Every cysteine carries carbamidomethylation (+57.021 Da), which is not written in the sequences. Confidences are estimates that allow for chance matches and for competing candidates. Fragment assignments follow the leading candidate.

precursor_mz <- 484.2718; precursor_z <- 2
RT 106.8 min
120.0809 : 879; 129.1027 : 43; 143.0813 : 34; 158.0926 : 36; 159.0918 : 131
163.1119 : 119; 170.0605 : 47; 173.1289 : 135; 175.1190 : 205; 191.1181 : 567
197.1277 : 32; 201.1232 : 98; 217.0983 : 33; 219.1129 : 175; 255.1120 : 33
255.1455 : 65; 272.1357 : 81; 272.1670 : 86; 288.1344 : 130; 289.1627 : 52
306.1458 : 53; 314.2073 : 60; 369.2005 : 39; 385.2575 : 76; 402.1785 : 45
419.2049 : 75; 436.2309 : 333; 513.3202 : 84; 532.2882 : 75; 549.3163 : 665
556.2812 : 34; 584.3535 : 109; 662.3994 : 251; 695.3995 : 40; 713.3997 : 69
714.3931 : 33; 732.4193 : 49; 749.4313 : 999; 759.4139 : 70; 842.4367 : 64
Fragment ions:
| m/z | ion |
|---|---|
| 175.1190 | y1 |
| 289.1627 | y2 |
| 436.2309 | y3 |
| 549.3163 | y4 |
| 662.3994 | y5 |
| 749.4313 | y6 |
| 219.1129 | b2 |
| 306.1458 | b3 |
| 158.0926 | y1-NH3 |
| 272.1357 | y2-NH3 |
| 419.2049 | y3-NH3 |
| 532.2882 | y4-NH3 |
| 288.1344 | b3-H2O |
| 191.1181 | a2 |
| 173.1289 | internal SI-CO |
| 201.1232 | internal SI |
| 314.2073 | internal SIL |
| 120.0809 | F immonium |
Proposed sequence: AFSILFNR
How sure: 99%
Runners-up: none
Modifications: none | Theoretical neutral mass: 966.5287 Da | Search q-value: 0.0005 | Source protein: Cytosolic phospholipase A2 (PLA2G4A, P47712) | Taxon: Homo sapiens | Measured neutral mass: 966.529 Da | Specificity: one end was not made by the enzyme | Stretches of unproven order: A1-F2

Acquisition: Species of origin: Homo sapiens. Sample details: strain: HEK293T; material: cells; genotype: 3x-FLAG-viperin overexpression; treatment: anti-FLAG pull-down; extract: anti-FLAG immunoprecipitation. The proteins had been digested by trypsin. Setup: Orbitrap Fusion, HCD.